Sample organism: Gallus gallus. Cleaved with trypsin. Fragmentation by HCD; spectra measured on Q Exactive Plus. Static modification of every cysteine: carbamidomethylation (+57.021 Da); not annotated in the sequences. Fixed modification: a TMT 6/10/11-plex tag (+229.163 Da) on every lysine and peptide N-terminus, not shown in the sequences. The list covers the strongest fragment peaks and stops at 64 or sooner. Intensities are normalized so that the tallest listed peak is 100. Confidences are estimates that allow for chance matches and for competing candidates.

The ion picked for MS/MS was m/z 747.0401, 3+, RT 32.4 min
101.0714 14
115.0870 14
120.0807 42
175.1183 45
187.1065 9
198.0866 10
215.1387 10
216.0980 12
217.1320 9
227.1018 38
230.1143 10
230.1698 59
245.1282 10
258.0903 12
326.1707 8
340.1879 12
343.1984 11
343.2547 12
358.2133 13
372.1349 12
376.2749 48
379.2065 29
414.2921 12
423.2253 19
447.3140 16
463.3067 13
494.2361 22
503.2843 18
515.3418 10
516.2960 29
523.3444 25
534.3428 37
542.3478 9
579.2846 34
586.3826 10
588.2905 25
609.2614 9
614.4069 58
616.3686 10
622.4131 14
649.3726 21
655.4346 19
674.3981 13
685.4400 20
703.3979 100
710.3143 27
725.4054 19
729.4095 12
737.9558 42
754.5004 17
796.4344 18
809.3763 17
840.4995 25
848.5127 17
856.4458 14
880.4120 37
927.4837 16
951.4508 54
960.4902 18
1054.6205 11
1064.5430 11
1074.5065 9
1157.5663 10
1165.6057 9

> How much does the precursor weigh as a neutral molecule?
2238.098 Da [(m/z − 1.00728) × 3].

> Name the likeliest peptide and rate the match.
ICLSPCNTLAAVTDDFGR
Match confidence: 99%
Other contenders: none

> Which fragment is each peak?
b4: 703.40
whole tag: 230.17
y9: 951.45
y1: 175.12
imm(F): 120.08
y8: 880.41
y3: 379.21
y6: 710.31
y4: 494.24
b2: 503.28
b6: 960.49
y7: 809.38
b1: 343.25
internal-PCN: 372.13
y10: 1064.54
internal-AAVT: 343.20
b8-H2O: 1157.57
b3: 616.37
b7: 1074.51
y5: 609.26

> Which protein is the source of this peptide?
RAB3 GTPase activating non-catalytic protein subunit 2 (RAB3GAP2, A0A8V0YUG4), residues 415 to 432.